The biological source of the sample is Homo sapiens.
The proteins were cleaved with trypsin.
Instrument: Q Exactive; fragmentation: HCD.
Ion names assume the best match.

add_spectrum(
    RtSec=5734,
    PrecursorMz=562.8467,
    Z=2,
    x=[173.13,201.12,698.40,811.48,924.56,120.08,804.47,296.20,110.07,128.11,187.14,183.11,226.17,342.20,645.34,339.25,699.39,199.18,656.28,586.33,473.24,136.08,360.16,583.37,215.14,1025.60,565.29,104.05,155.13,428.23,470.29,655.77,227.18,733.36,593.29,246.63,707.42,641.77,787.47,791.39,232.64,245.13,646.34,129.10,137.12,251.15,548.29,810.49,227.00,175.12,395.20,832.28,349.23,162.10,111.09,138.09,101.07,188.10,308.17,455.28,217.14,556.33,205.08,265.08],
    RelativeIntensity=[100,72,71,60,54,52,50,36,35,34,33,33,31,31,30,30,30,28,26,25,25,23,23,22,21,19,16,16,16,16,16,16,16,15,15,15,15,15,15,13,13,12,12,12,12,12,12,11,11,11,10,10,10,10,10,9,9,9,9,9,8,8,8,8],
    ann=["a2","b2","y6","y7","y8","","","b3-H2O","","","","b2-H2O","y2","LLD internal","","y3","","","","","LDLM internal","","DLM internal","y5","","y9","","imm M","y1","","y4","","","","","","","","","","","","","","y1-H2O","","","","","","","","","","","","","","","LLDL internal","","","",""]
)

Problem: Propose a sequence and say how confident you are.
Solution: VTLLDLMIAK[Label:13C(6)15N(2)] 99%